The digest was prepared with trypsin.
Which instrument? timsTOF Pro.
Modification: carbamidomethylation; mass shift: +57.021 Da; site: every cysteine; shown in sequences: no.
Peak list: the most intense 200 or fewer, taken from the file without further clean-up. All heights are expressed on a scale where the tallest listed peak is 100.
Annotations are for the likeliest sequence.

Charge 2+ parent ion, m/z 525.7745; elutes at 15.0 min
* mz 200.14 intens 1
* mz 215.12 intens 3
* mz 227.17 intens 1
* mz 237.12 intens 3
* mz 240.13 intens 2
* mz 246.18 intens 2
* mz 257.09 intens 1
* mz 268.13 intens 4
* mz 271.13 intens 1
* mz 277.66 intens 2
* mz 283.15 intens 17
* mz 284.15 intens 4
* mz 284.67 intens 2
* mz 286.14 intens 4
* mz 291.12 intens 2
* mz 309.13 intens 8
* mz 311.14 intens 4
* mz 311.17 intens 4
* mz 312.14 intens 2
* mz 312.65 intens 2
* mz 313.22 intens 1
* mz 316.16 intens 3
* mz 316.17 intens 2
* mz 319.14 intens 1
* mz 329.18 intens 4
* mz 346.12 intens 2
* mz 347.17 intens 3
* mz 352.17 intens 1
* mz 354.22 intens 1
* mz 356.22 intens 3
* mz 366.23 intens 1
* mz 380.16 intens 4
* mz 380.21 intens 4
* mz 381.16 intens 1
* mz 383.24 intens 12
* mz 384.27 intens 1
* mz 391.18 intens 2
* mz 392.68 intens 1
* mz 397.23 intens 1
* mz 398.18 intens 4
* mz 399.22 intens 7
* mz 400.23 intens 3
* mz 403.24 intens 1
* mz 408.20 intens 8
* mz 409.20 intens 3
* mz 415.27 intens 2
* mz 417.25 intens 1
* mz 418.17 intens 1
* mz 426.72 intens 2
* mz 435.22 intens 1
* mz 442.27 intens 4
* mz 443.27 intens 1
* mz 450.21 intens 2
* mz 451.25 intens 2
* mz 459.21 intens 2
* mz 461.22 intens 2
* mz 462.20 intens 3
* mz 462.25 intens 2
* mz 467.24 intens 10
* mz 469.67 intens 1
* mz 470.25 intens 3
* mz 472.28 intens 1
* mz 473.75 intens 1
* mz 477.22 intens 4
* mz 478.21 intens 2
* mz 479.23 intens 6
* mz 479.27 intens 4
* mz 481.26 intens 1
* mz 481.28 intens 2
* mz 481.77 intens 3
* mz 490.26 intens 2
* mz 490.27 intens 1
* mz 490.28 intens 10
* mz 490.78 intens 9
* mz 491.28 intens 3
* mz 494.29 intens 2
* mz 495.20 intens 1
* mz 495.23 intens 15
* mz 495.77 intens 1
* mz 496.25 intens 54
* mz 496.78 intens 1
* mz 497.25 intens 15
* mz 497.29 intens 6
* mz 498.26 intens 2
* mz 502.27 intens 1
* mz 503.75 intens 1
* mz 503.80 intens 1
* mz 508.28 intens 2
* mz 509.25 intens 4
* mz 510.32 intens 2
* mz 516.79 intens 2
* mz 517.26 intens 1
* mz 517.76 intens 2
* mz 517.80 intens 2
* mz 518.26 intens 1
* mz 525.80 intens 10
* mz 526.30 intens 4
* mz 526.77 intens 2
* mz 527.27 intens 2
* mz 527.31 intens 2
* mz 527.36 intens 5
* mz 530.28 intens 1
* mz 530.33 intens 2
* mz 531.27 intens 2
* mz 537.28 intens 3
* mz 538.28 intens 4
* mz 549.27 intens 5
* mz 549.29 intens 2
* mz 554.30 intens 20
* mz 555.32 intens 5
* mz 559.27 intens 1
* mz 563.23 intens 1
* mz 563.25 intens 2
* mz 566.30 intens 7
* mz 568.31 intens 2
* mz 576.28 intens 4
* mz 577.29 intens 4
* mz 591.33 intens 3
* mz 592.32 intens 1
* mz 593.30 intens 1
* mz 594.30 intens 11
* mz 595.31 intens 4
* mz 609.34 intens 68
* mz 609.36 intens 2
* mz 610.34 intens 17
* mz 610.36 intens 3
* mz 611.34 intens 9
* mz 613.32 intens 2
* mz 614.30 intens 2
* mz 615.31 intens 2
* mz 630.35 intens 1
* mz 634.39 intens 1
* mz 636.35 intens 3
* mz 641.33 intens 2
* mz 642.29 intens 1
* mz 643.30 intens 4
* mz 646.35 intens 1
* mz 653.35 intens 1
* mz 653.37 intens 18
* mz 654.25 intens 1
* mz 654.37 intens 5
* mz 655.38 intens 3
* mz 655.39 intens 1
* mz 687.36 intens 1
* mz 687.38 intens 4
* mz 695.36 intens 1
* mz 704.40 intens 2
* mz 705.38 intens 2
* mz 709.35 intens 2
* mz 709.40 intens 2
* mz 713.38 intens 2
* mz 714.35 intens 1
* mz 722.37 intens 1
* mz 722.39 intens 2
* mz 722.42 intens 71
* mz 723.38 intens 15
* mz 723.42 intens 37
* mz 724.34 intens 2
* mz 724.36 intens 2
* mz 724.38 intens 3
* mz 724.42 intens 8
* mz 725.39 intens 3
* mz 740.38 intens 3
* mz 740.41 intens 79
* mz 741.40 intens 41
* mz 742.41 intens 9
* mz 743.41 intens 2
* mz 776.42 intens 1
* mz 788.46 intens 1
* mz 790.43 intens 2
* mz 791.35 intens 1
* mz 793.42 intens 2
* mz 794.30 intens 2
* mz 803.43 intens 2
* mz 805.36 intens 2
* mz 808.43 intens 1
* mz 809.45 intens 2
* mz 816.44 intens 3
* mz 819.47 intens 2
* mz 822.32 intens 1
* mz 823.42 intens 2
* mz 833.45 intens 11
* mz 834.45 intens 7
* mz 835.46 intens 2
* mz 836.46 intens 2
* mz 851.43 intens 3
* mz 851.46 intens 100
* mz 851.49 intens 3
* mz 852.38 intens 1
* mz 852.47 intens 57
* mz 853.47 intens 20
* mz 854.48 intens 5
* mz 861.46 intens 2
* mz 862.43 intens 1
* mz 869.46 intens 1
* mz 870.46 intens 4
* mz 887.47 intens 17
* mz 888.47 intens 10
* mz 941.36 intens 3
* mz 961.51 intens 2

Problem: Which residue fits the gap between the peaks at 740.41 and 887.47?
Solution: Difference 147.06, in line with phenylalanine (F) (residue mass 147.07).

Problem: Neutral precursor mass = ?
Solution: The m/z less the proton mass (1.00728), all multiplied by 2, is 1049.534 Da.

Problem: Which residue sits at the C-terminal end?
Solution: K, that is, lysine.

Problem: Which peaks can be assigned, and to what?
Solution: y2+ +VK 246.18, y3+ +H 383.24, y4+ +N 497.29, y5+ +G 554.30, y5++ 277.66, y6+ +V 653.37, y7+ +S 740.41, y8+ +F 887.47, b2+ +YF 311.14, b3+ +S 398.18, b7+ 805.36, y4-H2O+ 479.27, y5-NH3+ 537.28, y6-NH3+ 636.35, y7-H2O+ 722.39, y7-NH3+ 723.38, y8-H2O+ 869.46, y8-NH3+ 870.46, b3-H2O+ 380.16, b4-H2O+ 479.23, a2+ 283.15, prec-NH3++ 517.26, internal GNH 309.13, internal VGNH 408.20, a2+ iso1 284.15, b2+ iso1 312.14, b3-H2O+ iso1 381.16, internal VGNH iso1 409.20, y6+ iso1 654.37, y6+ iso2 655.38, y7+ iso1 741.40, y7+ iso2 742.41, y7+ iso3 743.41, y8+ iso1 888.47

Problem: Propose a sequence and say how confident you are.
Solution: YFSVGNHVK (high)

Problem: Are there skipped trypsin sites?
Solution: No missed sites.

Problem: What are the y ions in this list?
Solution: y2, y3, y4, y5, y6, y7 and y8.

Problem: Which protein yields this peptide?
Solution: Transcription elongation factor SPT5 (EDS130_LOCUS36585, A0A815LV34, Adineta ricciae), residues 513 to 521 (shared; other genes: 11).